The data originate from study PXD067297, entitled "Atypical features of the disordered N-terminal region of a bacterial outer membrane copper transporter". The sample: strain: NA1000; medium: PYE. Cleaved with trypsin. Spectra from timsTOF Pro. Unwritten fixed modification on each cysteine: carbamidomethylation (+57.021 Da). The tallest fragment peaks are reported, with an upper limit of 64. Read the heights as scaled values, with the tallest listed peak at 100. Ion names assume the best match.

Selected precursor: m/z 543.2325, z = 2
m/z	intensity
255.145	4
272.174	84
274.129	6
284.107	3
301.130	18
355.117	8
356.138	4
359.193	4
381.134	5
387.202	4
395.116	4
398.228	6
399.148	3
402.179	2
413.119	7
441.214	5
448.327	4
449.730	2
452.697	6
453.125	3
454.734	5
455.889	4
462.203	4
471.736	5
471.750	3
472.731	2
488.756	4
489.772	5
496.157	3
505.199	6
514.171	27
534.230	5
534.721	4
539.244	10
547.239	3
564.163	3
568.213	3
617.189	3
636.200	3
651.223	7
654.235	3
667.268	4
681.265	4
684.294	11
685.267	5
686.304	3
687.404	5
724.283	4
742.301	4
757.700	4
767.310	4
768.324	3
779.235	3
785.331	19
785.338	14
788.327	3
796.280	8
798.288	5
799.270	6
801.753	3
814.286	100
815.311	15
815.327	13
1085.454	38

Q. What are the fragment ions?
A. 255.145 -> y2-NH3+, 272.174 -> y2+, 301.130 -> b2+, 381.134 -> internal-THC-H2O, 387.202 -> y3+, 399.148 -> internal-THC, 402.179 -> b3+, 452.697 -> y7-H2O++, 534.230 -> p-H2O++, 534.721 -> p-NH3++, 539.244 -> b4+, 547.239 -> y4+, 667.268 -> y5-NH3+, 681.265 -> b5-H2O+, 684.294 -> y5+, 767.310 -> y6-H2O+, 768.324 -> y6-NH3+, 785.338 -> y6+, 796.280 -> b6-H2O+, 814.286 -> b6+

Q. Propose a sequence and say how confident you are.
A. YHTHCDPR
Certainty: firm